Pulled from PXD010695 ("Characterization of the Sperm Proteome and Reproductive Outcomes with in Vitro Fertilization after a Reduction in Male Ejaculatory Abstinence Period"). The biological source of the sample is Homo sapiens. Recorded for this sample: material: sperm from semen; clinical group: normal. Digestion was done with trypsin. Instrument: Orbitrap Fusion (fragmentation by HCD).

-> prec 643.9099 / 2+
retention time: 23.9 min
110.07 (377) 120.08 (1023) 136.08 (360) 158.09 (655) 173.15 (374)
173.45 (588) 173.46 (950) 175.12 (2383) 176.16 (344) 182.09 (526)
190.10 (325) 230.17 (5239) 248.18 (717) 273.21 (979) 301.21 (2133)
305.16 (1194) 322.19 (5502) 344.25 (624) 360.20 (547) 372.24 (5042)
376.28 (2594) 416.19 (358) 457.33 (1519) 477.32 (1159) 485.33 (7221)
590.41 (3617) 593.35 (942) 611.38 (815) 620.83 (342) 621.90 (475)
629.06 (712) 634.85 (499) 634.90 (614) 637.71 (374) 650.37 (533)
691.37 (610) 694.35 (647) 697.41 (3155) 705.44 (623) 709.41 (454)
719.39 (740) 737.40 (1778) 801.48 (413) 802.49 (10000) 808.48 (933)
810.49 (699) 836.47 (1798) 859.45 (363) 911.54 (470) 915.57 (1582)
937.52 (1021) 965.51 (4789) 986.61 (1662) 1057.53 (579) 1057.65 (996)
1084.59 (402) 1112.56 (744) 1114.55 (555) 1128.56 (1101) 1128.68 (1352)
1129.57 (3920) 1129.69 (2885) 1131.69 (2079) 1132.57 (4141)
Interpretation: (+229.16)-AALPDLTK(+229.16) [0.99]
Theoretical neutral mass: 1285.8011 Da; Share of listed intensity explained: 48%; Bond coverage: 7 of 7; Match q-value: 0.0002; Organism: Homo sapiens; Order not shown by the fragments: none
Assigned peaks: 802.49 (y5), 485.33 (b3), 230.17 (intact tag), 372.24 (b2), 590.41 (y3), 697.41 (b5), 376.28 (y1), 301.21 (b1), 986.61 (y7), 915.57 (y6), 457.33 (a3), 477.32 (y2), 273.21 (a1), 810.49 (b6), 344.25 (a2), 705.44 (y4), 634.90 (p-H2O(2+)), 911.54 (b7)